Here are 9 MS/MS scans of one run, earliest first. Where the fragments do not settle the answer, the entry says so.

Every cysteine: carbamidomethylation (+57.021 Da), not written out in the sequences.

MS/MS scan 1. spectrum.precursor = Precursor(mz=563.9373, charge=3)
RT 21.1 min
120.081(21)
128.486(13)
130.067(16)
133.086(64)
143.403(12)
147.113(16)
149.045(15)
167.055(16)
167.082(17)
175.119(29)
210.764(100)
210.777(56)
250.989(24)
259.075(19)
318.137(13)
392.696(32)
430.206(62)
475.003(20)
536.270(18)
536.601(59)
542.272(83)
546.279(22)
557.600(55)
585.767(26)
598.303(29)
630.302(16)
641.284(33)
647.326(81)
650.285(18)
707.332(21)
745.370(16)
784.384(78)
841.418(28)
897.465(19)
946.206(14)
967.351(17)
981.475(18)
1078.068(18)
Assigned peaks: y1 at 175.119; y6^2 at 392.696; b4 at 430.206; prec-CH4SO^3 at 542.272; y4 at 546.279; prec-H2O^3 at 557.600; y10-CH4SO^2 at 598.303; y10^2 at 630.302; y5 at 647.326; y6 at 784.384; b8-CH4SO at 841.418; y7 at 897.465
Suggested sequence: GRTN[Deamidated]NM[Oxidation]TLHTNWAR isolated at M+1 (80%); else something else (20%)

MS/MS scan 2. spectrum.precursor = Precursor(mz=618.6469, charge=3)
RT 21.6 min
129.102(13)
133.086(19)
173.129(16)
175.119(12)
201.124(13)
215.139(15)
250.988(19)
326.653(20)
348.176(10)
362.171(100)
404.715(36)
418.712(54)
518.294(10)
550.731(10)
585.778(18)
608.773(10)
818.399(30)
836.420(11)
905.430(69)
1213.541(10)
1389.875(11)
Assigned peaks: y1-H2O at 129.102; y2-NH3 at 201.124; b6^2 at 326.653; b7^2 at 362.171; b8^2 at 418.712; y5 at 518.294; y9 at 818.399; b8 at 836.420; y10 at 905.430
Suggested sequence: [Delta:H(2)C(2)]-RM[Oxidation]GHAGALISGGADTAQAK (25%); else something else (75%)

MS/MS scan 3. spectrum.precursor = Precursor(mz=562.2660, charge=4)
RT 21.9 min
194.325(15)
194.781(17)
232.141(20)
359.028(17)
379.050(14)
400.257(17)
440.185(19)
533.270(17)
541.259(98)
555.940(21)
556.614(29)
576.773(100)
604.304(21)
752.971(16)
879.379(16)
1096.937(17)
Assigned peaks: y2 at 232.141; y5 at 533.270; y11^2 at 541.259; y12^2 at 576.773; y6 at 604.304; b8 at 879.379
Suggested sequence: MNAPHEAQTIAPDGAHATAEGR isolated at M+1 (90%)

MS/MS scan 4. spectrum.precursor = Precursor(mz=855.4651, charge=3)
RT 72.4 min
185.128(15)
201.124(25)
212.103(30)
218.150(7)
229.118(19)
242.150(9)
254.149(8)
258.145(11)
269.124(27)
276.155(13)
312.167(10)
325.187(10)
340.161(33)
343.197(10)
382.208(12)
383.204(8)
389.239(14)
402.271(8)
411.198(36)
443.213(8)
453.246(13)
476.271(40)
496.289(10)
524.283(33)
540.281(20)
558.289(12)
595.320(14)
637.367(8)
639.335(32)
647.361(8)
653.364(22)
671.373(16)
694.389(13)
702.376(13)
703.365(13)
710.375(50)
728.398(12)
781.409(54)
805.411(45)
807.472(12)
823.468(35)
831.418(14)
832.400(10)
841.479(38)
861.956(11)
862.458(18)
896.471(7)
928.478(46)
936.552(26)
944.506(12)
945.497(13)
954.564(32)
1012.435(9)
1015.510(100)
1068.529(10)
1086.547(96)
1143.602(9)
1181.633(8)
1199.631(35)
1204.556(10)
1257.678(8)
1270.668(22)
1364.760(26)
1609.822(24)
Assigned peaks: internal AL at 185.128; internal SL at 201.124; b3-H2O at 212.103; internal ALG at 242.150; y2-H2O at 258.145; internal PGGG at 269.124; y2 at 276.155; b4-H2O at 325.187; internal PGGGA at 340.161; b4 at 343.197; b5-H2O at 382.208; y3 at 389.239; internal PGGGAA at 411.198; y4 at 476.271; b7-H2O at 540.281; b7 at 558.289; y5 at 639.335; b8-H2O at 653.364; b8 at 671.373; y6 at 710.375; b9 at 728.398; y7 at 781.409; y17^2 at 805.411; b10-H2O at 823.468; b10 at 841.479; y18^2 at 861.956; y18^2 M+1 at 862.458; y8 at 928.478; b11-H2O at 936.552; b11 at 954.564; y9 at 1015.510; y10-H2O at 1068.529; y10 at 1086.547; y11 at 1199.631; y12 at 1270.668; b17 at 1364.760; y17 at 1609.822
Suggested sequence: GTALGSALGILPGGGAALASFAAYSLEK isolated at M+1 (99%)

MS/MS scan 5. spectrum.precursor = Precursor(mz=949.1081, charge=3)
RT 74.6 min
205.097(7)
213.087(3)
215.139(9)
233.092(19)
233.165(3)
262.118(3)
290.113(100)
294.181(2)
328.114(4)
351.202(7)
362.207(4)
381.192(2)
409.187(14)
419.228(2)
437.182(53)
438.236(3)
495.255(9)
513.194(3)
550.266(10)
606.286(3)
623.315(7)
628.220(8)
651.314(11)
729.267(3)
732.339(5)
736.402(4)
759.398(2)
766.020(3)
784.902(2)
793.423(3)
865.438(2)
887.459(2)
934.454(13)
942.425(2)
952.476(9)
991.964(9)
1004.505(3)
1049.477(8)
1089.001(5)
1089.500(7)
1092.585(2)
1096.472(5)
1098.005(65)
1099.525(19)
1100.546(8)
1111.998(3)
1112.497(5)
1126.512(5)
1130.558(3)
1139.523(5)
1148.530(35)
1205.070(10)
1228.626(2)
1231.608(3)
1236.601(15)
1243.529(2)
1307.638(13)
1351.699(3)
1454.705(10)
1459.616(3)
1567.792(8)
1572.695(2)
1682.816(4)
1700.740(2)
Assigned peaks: a2 at 205.097; internal PD at 213.087; internal IT at 215.139; b2 at 233.092; a3 at 262.118; b3 at 290.113; y2 at 294.181; internal PDD at 328.114; y3 at 351.202; internal FIT at 362.207; a4 at 409.187; internal GFIT at 419.228; b4 at 437.182; y4 at 438.236; y5 at 495.255; internal PDDGGA at 513.194; b5 at 550.266; y6-NH3 at 606.286; y6 at 623.315; b6 at 651.314; y7 at 736.402; y8 at 865.438; y18^2 at 934.454; y9 at 952.476; y19^2 at 991.964; y20^2 at 1049.477; y21-H2O^2 at 1089.001; y21-NH3^2 at 1089.500; y21^2 at 1098.005; b21^2 at 1111.998; b21^2 M+1 at 1112.497; y22-H2O^2 at 1139.523; y22^2 at 1148.530; y23^2 at 1205.070; y11 at 1236.601; y12 at 1307.638; y13 at 1454.705; y14 at 1567.792; y15 at 1682.816
Suggested sequence: [Formyl]-GFGFITPDDGGADLFAHFSEIQGSGFK (90%)

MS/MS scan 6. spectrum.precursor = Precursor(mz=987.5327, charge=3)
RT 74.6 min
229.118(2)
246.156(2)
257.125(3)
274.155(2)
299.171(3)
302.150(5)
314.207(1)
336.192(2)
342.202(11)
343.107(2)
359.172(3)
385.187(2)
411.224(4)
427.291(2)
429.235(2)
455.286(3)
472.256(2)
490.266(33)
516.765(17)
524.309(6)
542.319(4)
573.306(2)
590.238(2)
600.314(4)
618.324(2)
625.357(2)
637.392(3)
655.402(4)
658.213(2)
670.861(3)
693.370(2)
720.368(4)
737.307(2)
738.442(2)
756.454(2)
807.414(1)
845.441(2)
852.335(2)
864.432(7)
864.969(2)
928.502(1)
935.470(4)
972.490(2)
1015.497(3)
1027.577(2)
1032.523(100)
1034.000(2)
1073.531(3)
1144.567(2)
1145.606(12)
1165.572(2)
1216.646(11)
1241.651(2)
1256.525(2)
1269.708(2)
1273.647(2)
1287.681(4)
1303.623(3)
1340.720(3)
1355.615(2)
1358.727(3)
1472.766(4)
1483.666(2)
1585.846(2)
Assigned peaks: b2 at 229.118; internal QQ at 257.125; internal LGQ at 299.171; a3 at 314.207; b3 at 342.202; a4 at 427.291; internal DLLS at 429.235; b4 at 455.286; y9^2 at 516.765; b5-H2O at 524.309; b5 at 542.319; y10^2 at 573.306; y11-NH3^2 at 600.314; b6-H2O at 637.392; b6 at 655.402; y5 at 693.370; b7-H2O at 738.442; b7 at 756.454; y6 at 807.414; y7 at 864.432; y8 at 935.470; y9-NH3 at 1015.497; y9 at 1032.523; y10 at 1145.606; y11 at 1216.646; y12 at 1287.681; y14 at 1472.766; y15 at 1585.846
Suggested sequence: IDLLSLTNGVM[Oxidation]TVLGQAALPAGNYQQVR isolated at M+2 (65%); else IDLLSLTN[Deamidated]GVM[Oxidation]TVLGQAALPAGNYQQVR isolated at M+1 (35%)

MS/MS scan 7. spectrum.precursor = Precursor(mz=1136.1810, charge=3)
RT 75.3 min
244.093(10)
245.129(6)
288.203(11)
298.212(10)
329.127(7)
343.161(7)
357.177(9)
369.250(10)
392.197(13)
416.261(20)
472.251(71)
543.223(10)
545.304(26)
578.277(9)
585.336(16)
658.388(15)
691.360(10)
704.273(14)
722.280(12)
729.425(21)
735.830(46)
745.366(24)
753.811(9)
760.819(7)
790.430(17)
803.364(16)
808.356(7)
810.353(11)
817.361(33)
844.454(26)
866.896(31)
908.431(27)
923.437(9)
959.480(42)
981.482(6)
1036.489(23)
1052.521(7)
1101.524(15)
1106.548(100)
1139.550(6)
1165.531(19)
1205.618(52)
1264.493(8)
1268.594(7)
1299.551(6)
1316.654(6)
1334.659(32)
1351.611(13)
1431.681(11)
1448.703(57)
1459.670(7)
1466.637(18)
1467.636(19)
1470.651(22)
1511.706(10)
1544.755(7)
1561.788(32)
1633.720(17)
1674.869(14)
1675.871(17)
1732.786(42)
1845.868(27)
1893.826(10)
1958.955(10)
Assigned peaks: internal PAC at 329.127; internal PFF at 392.197; y4 at 472.251; internal PACVD at 543.223; internal PFFW at 578.277; y5 at 585.336; y6 at 745.366; b6 at 790.430; y7 at 908.431; y8 at 1036.489; y9 at 1165.531; y22-NH3^2 at 1299.551; y10 at 1351.611; y11 at 1466.637; y11 M+1 at 1467.636; b13 at 1511.706; y15 at 1893.826
Suggested sequence: LVPFFWPGN[Deamidated]GMYTPACVDWEQYCLPAER isolated at M+2 (90%)

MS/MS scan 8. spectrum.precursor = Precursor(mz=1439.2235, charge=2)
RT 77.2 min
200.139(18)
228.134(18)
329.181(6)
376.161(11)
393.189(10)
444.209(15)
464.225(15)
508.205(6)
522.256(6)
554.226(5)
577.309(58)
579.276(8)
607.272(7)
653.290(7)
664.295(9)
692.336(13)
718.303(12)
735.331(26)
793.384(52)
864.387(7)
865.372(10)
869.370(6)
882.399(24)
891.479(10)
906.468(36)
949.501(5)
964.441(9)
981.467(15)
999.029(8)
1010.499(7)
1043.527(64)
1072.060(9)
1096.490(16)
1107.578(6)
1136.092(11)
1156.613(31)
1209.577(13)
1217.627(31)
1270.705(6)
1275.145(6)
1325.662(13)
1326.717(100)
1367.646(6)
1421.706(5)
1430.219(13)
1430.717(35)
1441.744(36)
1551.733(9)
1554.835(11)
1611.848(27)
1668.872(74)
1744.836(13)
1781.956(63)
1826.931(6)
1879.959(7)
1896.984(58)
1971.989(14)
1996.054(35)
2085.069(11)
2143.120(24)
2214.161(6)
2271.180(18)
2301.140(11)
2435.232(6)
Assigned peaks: a2 at 200.139; b2 at 228.134; b3 at 329.181; y2-NH3 at 376.161; y2 at 393.189; b4 at 444.209; y3 at 464.225; y4 at 577.309; a5 at 579.276; b5 at 607.272; b6 at 664.295; y5 at 692.336; b7-NH3 at 718.303; b7 at 735.331; y6 at 793.384; b8-H2O at 864.387; b8-NH3 at 865.372; b8 at 882.399; y16^2 at 891.479; y7 at 906.468; b9-NH3 at 964.441; b9 at 981.467; y8 at 1043.527; y19^2 at 1072.060; b10 at 1096.490; y20^2 at 1107.578; y21^2 at 1136.092; y9 at 1156.613; b11 at 1209.577; y22^2 at 1217.627; y23^2 at 1275.145; y24^2 at 1325.662; y11 at 1326.717; prec-H2O^2 at 1430.219; prec-NH3^2 at 1430.717; y12 at 1441.744; b15 at 1551.733; y13 at 1554.835; y14 at 1611.848; y15 at 1668.872; y16 at 1781.956; y17-NH3 at 1879.959; y17 at 1896.984; b19 at 1971.989; y18 at 1996.054; b20 at 2085.069; y19 at 2143.120; y20 at 2214.161; y21 at 2271.180; b22 at 2301.140
Suggested sequence: NITDYGAFVDLGGIDGLLHITDLAW[Dioxidation]R (90%)

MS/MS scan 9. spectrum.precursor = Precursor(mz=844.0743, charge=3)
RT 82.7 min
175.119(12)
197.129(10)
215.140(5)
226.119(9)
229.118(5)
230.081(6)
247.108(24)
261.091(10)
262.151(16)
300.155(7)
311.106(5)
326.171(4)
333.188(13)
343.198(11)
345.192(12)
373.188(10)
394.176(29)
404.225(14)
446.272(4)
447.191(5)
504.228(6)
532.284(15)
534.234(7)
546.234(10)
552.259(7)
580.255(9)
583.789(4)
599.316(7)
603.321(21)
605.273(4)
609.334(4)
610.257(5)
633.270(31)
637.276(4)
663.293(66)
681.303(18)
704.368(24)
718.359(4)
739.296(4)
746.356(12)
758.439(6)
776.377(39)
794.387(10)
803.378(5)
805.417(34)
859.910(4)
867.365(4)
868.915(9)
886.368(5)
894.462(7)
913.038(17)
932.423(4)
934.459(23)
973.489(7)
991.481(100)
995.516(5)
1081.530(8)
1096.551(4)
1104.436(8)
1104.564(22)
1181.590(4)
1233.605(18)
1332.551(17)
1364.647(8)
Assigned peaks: y1 at 175.119; internal TL-H2O at 197.129; internal TL at 215.140; internal PAG at 226.119; b2 at 247.108; internal ME at 261.091; y2 at 262.151; internal EIG at 300.155; y3 at 333.188; internal PAGF at 373.188; b3 at 394.176; y4 at 404.225; internal PAGFM at 504.228; y5 at 532.284; a4 at 552.259; b4 at 580.255; y6 at 603.321; internal PAGFME at 633.270; b5-H2O at 663.293; b5 at 681.303; y7 at 704.368; b6-H2O at 776.377; b6 at 794.387; y8 at 805.417; y17-H2O^2 at 859.910; y17^2 at 868.915; y9 at 934.459; y10 at 991.481; y11 at 1104.564; y12 at 1233.605; y13 at 1364.647
Suggested sequence: [Delta:H(2)C(2)]-YGFWTLPAGFMEIGETTAQAASR (85%); else something else (15%)

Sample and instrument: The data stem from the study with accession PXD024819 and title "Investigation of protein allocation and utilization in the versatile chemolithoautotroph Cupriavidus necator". This one is from Cupriavidus necator H16. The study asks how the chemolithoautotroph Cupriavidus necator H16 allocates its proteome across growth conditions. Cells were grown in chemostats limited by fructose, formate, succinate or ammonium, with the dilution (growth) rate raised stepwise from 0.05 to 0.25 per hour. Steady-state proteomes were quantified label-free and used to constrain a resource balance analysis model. Recorded for this sample: strain: H16 (DSM 428); genome: GCA_000009285.2; material: whole cells; setting: chemostat steady state; medium: minimal medium, ammonium limitation (fructose carbon source); dilution rate: 0.25 per hour. Digestion: trypsin. For these measurements the instrument was Q Exactive HF and fragmentation was done by HCD.